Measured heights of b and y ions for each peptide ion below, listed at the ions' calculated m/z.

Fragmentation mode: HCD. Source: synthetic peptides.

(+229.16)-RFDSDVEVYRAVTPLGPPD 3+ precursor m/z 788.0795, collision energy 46
<pre>
mz:193.639 int:2 [b1^2];
mz:231.098 int:100 [y2];
mz:324.687 int:20 [b3^2];
mz:328.150 int:44 [y3];
mz:368.203 int:2 [b4^2];
mz:385.172 int:3 [y4];
mz:386.271 int:13 [b1];
mz:425.716 int:33 [b5^2];
mz:475.251 int:4 [b6^2];
mz:533.340 int:2 [b2];
mz:539.772 int:26 [b7^2];
mz:589.306 int:14 [b8^2];
mz:648.367 int:18 [b3];
mz:670.838 int:6 [b9^2];
mz:735.399 int:4 [b4];
mz:748.888 int:10 [b10^2];
mz:784.407 int:2 [b11^2];
mz:833.941 int:3 [b12^2];
mz:850.426 int:20 [b5];
mz:949.494 int:2 [b6];
mz:989.533 int:2 [b15^2];
mz:1078.537 int:12 [b7];
mz:1177.605 int:4 [b8];
mz:1340.668 int:2 [b9]
</pre>

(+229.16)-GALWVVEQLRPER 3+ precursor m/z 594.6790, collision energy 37
<pre>
mz:175.119 int:69 [y1];
mz:279.161 int:2 [y4^2];
mz:287.192 int:8 [b1];
mz:335.703 int:5 [y5^2];
mz:358.229 int:20 [b2];
mz:399.733 int:30 [y6^2];
mz:401.214 int:42 [y3];
mz:464.254 int:3 [y7^2];
mz:471.313 int:71 [b3];
mz:513.788 int:6 [y8^2];
mz:557.315 int:4 [y4];
mz:563.322 int:8 [y9^2];
mz:656.362 int:12 [y10^2];
mz:657.392 int:100 [b4];
mz:670.399 int:3 [y5];
mz:691.411 int:13 [b10^2];
mz:712.904 int:7 [y11^2];
mz:739.938 int:2 [b11^2];
mz:748.423 int:5 [y12^2];
mz:756.461 int:66 [b5];
mz:798.458 int:4 [y6];
mz:804.459 int:32 [b12^2];
mz:855.529 int:16 [b6];
mz:927.501 int:6 [y7];
mz:984.572 int:16 [b7];
mz:1026.569 int:6 [y8];
mz:1112.630 int:3 [b8];
mz:1125.637 int:4 [y9];
mz:1311.717 int:2 [y10]
</pre>

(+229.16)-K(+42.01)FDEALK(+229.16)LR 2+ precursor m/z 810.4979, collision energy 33
<pre>
mz:175.119 int:52 [y1];
mz:288.203 int:8 [y2];
mz:400.276 int:90 [b1];
mz:415.295 int:5 [y5^2];
mz:479.816 int:25 [y6^2];
mz:547.344 int:16 [b2];
mz:645.461 int:13 [y3];
mz:662.371 int:100 [b3];
mz:666.900 int:23 [b7^2];
mz:723.442 int:17 [b8^2];
mz:758.545 int:9 [y4];
mz:791.414 int:32 [b4];
mz:829.582 int:38 [y5];
mz:862.451 int:11 [b5];
mz:958.625 int:72 [y6];
mz:975.535 int:7 [b6];
mz:1073.652 int:17 [y7];
mz:1220.720 int:51 [y8];
mz:1332.793 int:12 [b7]
</pre>

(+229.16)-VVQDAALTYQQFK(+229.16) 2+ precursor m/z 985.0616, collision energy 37
<pre>
mz:329.239 int:98 [b1];
mz:376.276 int:55 [y1];
mz:428.307 int:51 [b2];
mz:523.344 int:46 [y2];
mz:556.366 int:26 [b3];
mz:651.403 int:35 [y3];
mz:671.393 int:100 [b4];
mz:742.430 int:47 [b5];
mz:779.461 int:29 [y4];
mz:813.467 int:64 [b6];
mz:926.551 int:37 [b7];
mz:942.525 int:31 [y5];
mz:1027.599 int:23 [b8];
mz:1043.572 int:31 [y6];
mz:1156.656 int:18 [y7];
mz:1190.662 int:5 [b9];
mz:1227.693 int:14 [y8];
mz:1298.731 int:23 [y9];
mz:1318.720 int:9 [b10];
mz:1413.758 int:10 [y10];
mz:1446.779 int:6 [b11];
mz:1541.816 int:9 [y11];
mz:1593.847 int:2 [b12];
mz:1640.885 int:11 [y12]
</pre>

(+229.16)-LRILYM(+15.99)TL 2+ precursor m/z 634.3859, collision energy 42
<pre>
mz:132.102 int:34 [y1];
mz:233.150 int:79 [y2];
mz:343.254 int:33 [b1];
mz:363.265 int:59 [b4^2];
mz:380.185 int:3 [y3];
mz:444.797 int:100 [b5^2];
mz:499.355 int:28 [b2];
mz:518.315 int:16 [b6^2];
mz:612.439 int:12 [b3];
mz:725.523 int:34 [b4];
mz:888.587 int:47 [b5]
</pre>

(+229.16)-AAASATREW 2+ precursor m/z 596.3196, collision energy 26
<pre>
mz:205.097 int:16 [y1];
mz:301.207 int:40 [b1];
mz:334.140 int:9 [y2];
mz:372.244 int:26 [b2];
mz:429.753 int:81 [b7^2];
mz:443.282 int:20 [b3];
mz:490.241 int:5 [y3];
mz:494.275 int:100 [b8^2];
mz:530.314 int:17 [b4];
mz:591.289 int:12 [y4];
mz:601.351 int:40 [b5];
mz:662.326 int:8 [y5];
mz:702.398 int:26 [b6];
mz:749.358 int:24 [y6];
mz:820.395 int:27 [y7];
mz:891.432 int:58 [y8]
</pre>

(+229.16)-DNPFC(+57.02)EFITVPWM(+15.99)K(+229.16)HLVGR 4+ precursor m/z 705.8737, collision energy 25
<pre>
mz:232.140 int:2 [y2];
mz:331.209 int:2 [y3];
mz:456.931 int:9 [y9^3];
mz:459.240 int:25 [b2];
mz:489.953 int:3 [y10^3];
mz:523.636 int:4 [y11^3];
mz:561.331 int:6 [y12^3];
mz:610.353 int:7 [y13^3];
mz:636.366 int:2 [y8^2];
mz:684.892 int:100 [y9^2];
mz:703.361 int:26 [b4];
mz:734.426 int:17 [y10^2];
mz:784.950 int:83 [y11^2];
mz:841.492 int:44 [y12^2];
mz:863.392 int:8 [b5];
mz:863.785 int:1 [b17^3];
mz:915.026 int:23 [y13^2];
mz:979.548 int:19 [y14^2];
mz:992.435 int:38 [b6];
mz:1059.563 int:20 [y15^2];
mz:1139.503 int:20 [b7];
mz:1252.587 int:2 [b8];
mz:1353.635 int:1 [b9]
</pre>

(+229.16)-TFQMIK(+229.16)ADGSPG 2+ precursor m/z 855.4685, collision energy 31
<pre>
mz:173.092 int:16 [y2];
mz:260.124 int:1 [y3];
mz:331.218 int:19 [b1];
mz:478.286 int:9 [b2];
mz:604.367 int:13 [b6^2];
mz:606.345 int:12 [b3];
mz:639.886 int:11 [b7^2];
mz:697.399 int:100 [b8^2];
mz:725.910 int:16 [b9^2];
mz:737.385 int:12 [b4];
mz:769.426 int:54 [b10^2];
mz:817.952 int:1 [b11^2];
mz:850.469 int:8 [b5];
mz:860.468 int:9 [y7];
mz:973.552 int:4 [y8];
mz:1104.592 int:3 [y9];
mz:1232.651 int:2 [y10];
mz:1379.719 int:3 [y11]
</pre>

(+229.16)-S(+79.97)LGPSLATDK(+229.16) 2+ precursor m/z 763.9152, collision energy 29
<pre>
mz:376.276 int:100 [y1];
mz:397.169 int:31 [b1];
mz:480.782 int:6 [y7^2];
mz:491.303 int:11 [y2];
mz:510.253 int:3 [b2];
mz:567.274 int:21 [b3];
mz:592.350 int:21 [y3];
mz:663.387 int:32 [y4];
mz:776.472 int:11 [y5];
mz:863.504 int:4 [y6];
mz:960.556 int:29 [y7];
mz:1017.578 int:41 [y8];
mz:1130.662 int:25 [y9];
mz:1151.555 int:12 [b9]
</pre>

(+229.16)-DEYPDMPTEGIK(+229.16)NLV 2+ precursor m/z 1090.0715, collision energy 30
<pre>
mz:345.197 int:34 [b1];
mz:474.240 int:72 [b2];
mz:600.363 int:1 [y9^2];
mz:637.303 int:98 [b3];
mz:702.471 int:25 [y4];
mz:734.356 int:4 [b4];
mz:771.924 int:6 [y12^2];
mz:815.555 int:3 [y5];
mz:849.383 int:100 [b5];
mz:853.455 int:4 [y13^2];
mz:872.577 int:25 [y6];
mz:917.969 int:28 [b12^2];
mz:974.990 int:37 [b13^2];
mz:980.423 int:36 [b6];
mz:1001.619 int:7 [y7];
mz:1031.532 int:41 [b14^2];
mz:1077.476 int:2 [b7];
mz:1102.667 int:4 [y8];
mz:1178.524 int:2 [b8];
mz:1199.720 int:42 [y9];
mz:1307.566 int:8 [b9];
mz:1330.760 int:44 [y10];
mz:1364.588 int:3 [b10];
mz:1445.787 int:4 [y11];
mz:1477.672 int:5 [b11];
mz:1542.840 int:37 [y12];
mz:1705.903 int:6 [y13];
mz:1834.930 int:2 [b12]
</pre>

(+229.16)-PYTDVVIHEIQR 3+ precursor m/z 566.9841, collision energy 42
<pre>
mz:175.119 int:27 [y1];
mz:303.178 int:6 [y2];
mz:341.685 int:27 [y5^2];
mz:398.227 int:2 [y6^2];
mz:416.262 int:21 [y3];
mz:490.286 int:11 [b2];
mz:545.304 int:32 [y4];
mz:591.334 int:6 [b3];
mz:682.363 int:35 [y5];
mz:706.361 int:100 [b4];
mz:795.447 int:16 [y6];
mz:805.429 int:34 [b5];
mz:894.516 int:5 [y7];
mz:904.498 int:13 [b6];
mz:1017.582 int:3 [b7]
</pre>